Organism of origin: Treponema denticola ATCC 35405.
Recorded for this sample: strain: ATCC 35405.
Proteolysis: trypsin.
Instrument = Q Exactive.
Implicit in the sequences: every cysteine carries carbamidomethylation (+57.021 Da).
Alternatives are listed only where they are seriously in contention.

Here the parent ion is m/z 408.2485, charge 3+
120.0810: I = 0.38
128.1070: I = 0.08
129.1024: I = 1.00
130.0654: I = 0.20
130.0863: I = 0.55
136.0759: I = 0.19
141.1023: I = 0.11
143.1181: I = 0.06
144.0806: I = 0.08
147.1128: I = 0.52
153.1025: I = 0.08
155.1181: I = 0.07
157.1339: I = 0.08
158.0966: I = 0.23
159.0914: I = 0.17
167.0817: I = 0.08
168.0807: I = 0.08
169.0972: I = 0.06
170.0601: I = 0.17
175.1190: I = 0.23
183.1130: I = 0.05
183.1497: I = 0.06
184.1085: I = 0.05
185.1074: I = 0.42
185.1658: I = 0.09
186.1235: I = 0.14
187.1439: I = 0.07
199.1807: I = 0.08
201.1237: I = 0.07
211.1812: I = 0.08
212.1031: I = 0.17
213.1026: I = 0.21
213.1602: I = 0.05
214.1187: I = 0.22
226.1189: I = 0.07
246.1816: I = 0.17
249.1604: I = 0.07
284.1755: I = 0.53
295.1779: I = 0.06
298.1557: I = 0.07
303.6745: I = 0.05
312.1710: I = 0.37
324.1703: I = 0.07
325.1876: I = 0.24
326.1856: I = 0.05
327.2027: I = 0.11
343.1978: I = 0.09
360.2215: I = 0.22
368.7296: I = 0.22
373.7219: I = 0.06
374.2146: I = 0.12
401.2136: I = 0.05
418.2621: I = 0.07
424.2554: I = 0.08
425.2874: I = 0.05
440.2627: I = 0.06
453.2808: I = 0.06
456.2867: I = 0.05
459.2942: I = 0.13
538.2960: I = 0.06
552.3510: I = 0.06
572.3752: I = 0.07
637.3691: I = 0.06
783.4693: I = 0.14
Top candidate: [Delta:H(2)C(2)]-VWKPNLVNVK
Probability: 0.85
Alternatives: none in contention
Modified residues: an acetaldehyde adduct on the N-terminus; Calculated mass: 1221.7234 Da; Species: Treponema denticola; Order not shown by the fragments: V1-W2, P4-N5
Labelled peaks:
  129.1024 y1-H2O
  130.0863 y1-NH3
  147.1128 y1
  159.0914 imm. W
  246.1816 y2
  284.1755 a2
  312.1710 b2
  325.1876 internal-PNL
  326.1856 b5(2+)
  327.2027 internal-NLV
  343.1978 y3-NH3
  360.2215 y3
  373.7219 b6-H2O(2+)
  374.2146 b6-NH3(2+)
  424.2554 internal-PNLV
  440.2627 b3
  453.2808 internal-KPNL
  456.2867 y8(2+)
  459.2942 y4
  538.2960 internal-PNLVN
  572.3752 y5
  637.3691 internal-PNLVNV
  783.4693 y7